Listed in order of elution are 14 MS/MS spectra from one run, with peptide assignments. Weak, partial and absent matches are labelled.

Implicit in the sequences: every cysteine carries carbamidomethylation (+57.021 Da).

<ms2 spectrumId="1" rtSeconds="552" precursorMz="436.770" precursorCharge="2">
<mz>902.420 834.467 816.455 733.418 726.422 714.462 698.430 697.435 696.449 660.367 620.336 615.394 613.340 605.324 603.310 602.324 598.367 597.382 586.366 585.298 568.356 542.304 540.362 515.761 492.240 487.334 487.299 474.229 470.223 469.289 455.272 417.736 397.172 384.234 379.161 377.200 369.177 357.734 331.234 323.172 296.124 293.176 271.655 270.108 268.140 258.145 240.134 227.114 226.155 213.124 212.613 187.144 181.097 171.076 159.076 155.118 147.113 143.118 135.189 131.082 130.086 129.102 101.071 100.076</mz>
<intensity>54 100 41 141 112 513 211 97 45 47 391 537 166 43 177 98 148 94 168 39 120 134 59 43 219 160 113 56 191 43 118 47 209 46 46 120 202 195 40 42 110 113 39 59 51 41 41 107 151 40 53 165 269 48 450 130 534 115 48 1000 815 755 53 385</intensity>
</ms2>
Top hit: VQASRALK
Reliability: 0.25
Observed mass: 871.525 Da
Annotation:
  101.071 Q immonium
  129.102 y1-H2O
  130.086 y1-NH3
  147.113 y1
  271.655 b5++
  331.234 y3
  369.177 b4-NH3
  487.334 y4
  542.304 b5
  613.340 b6
  698.430 a7
  726.422 b7

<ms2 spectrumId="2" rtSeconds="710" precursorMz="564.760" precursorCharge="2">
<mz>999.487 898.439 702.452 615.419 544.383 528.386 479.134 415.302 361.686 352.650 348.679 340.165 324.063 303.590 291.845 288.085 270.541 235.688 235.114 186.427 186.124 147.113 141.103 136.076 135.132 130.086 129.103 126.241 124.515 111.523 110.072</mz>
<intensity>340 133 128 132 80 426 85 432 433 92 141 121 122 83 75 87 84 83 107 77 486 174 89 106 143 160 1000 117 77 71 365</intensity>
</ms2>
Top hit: unknown
Observed mass: 1127.505 Da

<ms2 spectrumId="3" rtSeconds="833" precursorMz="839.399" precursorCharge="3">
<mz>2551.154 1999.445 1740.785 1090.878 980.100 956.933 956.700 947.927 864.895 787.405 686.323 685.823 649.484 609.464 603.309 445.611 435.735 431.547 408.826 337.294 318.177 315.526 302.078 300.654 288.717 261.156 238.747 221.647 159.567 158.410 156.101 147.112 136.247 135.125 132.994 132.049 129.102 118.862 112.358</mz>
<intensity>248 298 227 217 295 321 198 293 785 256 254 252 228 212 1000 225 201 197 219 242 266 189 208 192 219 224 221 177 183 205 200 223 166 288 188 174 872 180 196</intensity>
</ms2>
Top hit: no peptide assigned
Observed mass: 2515.175 Da

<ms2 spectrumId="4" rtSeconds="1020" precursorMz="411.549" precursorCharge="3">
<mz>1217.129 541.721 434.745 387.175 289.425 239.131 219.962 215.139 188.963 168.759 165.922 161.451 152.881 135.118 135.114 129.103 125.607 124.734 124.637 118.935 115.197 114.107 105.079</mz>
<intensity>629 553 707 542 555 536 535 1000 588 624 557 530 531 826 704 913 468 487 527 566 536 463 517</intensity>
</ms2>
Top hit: no peptide assigned
Observed mass: 1231.625 Da

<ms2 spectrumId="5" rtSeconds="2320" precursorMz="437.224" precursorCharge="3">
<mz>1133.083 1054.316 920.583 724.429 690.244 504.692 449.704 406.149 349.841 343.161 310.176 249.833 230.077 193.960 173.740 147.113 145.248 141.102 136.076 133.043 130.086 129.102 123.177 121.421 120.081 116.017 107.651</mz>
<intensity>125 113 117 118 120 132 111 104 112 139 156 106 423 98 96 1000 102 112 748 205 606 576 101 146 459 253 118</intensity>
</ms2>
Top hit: no reliable match
Observed mass: 1308.650 Da

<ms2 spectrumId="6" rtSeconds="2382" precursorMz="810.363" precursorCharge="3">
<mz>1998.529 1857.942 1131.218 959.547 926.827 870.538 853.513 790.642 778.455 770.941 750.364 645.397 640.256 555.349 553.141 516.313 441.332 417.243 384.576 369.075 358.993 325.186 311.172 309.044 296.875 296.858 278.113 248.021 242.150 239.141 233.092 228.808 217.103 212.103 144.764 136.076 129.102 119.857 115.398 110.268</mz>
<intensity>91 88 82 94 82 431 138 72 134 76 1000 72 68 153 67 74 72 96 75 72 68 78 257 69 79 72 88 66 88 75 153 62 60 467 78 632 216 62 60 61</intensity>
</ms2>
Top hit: unassigned
Observed mass: 2428.067 Da

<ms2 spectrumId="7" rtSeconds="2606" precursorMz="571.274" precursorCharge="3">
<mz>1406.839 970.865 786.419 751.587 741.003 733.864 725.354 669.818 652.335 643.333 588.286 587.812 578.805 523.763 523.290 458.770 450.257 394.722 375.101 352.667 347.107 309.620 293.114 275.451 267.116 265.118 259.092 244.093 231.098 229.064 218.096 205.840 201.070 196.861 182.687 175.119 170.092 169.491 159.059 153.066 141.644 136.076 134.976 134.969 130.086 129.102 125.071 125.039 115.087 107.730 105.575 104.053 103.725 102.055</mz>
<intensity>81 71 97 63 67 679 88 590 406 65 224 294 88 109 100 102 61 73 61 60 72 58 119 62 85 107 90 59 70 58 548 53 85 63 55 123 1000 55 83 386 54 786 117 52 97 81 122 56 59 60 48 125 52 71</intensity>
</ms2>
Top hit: no reliable match
Observed mass: 1710.800 Da

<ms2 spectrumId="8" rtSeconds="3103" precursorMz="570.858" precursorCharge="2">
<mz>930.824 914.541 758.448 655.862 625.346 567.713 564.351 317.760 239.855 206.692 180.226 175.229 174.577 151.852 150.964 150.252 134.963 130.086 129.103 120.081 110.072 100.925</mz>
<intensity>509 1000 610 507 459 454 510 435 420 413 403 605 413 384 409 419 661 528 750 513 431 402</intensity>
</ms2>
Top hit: none found
Observed mass: 1139.701 Da

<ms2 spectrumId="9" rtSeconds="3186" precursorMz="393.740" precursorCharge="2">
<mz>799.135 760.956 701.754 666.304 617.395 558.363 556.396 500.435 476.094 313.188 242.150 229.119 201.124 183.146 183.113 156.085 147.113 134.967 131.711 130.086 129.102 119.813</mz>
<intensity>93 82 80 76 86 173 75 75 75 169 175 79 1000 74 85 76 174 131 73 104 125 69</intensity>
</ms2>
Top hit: unknown
Observed mass: 785.465 Da

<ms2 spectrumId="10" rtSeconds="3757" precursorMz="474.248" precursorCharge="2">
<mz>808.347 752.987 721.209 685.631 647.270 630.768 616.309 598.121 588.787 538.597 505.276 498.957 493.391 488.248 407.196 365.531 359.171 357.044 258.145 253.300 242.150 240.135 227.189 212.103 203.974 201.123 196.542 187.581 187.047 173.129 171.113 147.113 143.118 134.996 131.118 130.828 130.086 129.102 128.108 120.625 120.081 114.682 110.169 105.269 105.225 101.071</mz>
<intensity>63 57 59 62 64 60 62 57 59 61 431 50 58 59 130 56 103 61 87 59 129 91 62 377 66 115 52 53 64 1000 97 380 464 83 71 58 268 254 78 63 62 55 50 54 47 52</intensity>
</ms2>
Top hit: not identified
Observed mass: 946.481 Da

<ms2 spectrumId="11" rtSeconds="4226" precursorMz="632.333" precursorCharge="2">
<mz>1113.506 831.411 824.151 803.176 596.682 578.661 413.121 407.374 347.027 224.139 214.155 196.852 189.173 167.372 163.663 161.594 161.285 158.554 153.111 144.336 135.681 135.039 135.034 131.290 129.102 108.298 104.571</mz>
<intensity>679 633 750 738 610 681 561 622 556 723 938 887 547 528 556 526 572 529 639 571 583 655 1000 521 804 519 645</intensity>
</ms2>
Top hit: none found
Observed mass: 1262.651 Da

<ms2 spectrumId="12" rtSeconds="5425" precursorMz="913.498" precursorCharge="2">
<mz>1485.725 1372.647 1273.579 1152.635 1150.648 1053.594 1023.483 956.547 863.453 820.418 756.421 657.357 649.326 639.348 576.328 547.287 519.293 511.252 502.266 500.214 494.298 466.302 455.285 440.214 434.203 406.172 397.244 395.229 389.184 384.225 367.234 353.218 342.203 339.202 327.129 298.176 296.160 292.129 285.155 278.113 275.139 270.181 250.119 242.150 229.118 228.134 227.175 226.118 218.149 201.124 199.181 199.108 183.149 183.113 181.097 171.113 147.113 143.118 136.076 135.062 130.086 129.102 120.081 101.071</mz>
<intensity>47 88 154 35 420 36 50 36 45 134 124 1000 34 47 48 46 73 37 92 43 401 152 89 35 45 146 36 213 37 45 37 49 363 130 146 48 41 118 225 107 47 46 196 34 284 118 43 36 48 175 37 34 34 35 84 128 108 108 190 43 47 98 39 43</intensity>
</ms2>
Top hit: no confident match
Observed mass: 1824.981 Da

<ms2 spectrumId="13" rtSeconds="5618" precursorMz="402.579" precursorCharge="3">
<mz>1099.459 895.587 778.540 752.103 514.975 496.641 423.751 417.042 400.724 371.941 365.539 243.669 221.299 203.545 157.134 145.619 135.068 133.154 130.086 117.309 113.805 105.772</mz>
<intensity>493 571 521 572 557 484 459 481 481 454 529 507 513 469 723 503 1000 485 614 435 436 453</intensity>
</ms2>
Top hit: no confident match
Observed mass: 1204.715 Da

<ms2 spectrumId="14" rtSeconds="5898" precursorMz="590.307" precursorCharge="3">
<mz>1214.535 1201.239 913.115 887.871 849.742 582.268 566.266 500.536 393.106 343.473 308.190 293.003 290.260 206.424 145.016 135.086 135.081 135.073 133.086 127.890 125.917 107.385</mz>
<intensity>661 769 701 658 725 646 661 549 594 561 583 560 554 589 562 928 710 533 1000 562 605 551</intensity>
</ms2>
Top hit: unidentified
Observed mass: 1767.899 Da

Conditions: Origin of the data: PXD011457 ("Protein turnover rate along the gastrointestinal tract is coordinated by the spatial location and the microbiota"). Species: Mus musculus. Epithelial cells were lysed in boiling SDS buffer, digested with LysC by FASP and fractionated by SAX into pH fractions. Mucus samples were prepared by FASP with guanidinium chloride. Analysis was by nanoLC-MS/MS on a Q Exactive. Recorded for this sample: fraction: SAX fraction pH 11. Peptide fragmentation: HCD.